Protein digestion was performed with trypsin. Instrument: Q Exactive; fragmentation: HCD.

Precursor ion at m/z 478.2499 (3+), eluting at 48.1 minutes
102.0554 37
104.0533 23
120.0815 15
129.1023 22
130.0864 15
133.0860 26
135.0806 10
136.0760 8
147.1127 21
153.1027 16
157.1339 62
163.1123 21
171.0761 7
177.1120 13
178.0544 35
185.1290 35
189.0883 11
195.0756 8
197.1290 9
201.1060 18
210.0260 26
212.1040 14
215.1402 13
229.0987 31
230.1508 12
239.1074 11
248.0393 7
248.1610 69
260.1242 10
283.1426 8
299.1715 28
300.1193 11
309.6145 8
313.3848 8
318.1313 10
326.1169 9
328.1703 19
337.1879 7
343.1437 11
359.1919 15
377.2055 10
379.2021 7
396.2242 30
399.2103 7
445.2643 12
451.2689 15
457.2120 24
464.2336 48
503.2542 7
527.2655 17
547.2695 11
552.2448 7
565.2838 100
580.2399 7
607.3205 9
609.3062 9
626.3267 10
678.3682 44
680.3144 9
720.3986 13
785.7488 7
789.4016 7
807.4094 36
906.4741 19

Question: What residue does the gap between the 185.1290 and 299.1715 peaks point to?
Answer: The interval measures 114.0425 and matches asparagine (N), residue mass 114.0429.

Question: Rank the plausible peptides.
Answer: ALNPMVEITSETK
How sure: 0.99

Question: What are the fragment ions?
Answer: 102.06 imm E; 104.05 imm M; 129.10 y_1-H2O; 130.09 y_1-NH3; 147.11 y_1; 157.13 a_2; 171.08 int(TS-H2O); 185.13 b_2; 189.09 int(TS); 197.13 int(IT-H2O); 201.11 int(PM-CO); 212.10 int(NP); 215.14 int(IT); 229.10 int(PM); 230.15 y_2-H2O; 248.16 y_2; 283.14 y_5^2; 299.17 b_3; 300.12 int(TSE-H2O); 318.13 int(TSE); 328.17 int(PMV); 343.14 int(NPM); 359.19 y_3-H2O; 377.21 y_3; 379.20 b_4-NH3; 396.22 b_4; 457.21 int(PMVE); 464.23 y_4; 527.27 b_5; 547.27 y_5-H2O; 565.28 y_5; 609.31 b_6-NH3; 626.33 b_6; 678.37 y_6; 789.40 y_7-H2O; 807.41 y_7; 906.47 y_8

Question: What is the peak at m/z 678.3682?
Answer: m/z 678.3682 is y_6: the last 6 residues (ITSETK), charge 1+.

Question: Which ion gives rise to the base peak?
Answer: m/z 565.2838 is labelled y_5, which refers to the last 5 residues (TSETK), charge 1+.

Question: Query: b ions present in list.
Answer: b2, b3, b4, b5 and b6.

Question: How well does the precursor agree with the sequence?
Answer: Calc. m/z 478.2499, error 0.0 ppm.